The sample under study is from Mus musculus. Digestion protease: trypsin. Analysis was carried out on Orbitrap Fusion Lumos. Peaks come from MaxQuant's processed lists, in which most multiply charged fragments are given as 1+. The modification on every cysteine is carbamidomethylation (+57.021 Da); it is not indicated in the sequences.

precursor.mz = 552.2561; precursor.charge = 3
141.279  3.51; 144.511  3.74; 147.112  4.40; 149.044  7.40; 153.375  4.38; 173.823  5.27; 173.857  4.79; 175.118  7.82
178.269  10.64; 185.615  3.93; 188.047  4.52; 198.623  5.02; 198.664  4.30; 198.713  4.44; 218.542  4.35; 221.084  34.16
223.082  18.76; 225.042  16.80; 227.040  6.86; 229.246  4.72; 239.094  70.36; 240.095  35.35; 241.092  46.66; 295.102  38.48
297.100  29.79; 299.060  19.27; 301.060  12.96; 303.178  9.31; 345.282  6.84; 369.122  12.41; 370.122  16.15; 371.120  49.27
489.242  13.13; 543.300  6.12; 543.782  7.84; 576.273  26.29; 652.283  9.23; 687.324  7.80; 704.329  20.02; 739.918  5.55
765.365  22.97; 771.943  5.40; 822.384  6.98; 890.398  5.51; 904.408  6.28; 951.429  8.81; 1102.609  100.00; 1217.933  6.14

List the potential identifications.
  GQAHGSGGLGEQSGEQR 99%

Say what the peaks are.
240.095 = b3-NH3, 576.273 = y5, 765.365 = b9, 704.329 = y6, 489.242 = y4, 303.178 = y2, 652.283 = b8, 951.429 = b11, 175.118 = y1, 822.384 = b10, 890.398 = y8

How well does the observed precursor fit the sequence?
From the calculated m/z, 552.2558, an error of +0.6 ppm follows.

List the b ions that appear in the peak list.
b8, b9, b10 and b11.

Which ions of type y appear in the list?
y1, y2, y4, y5, y6 and y8.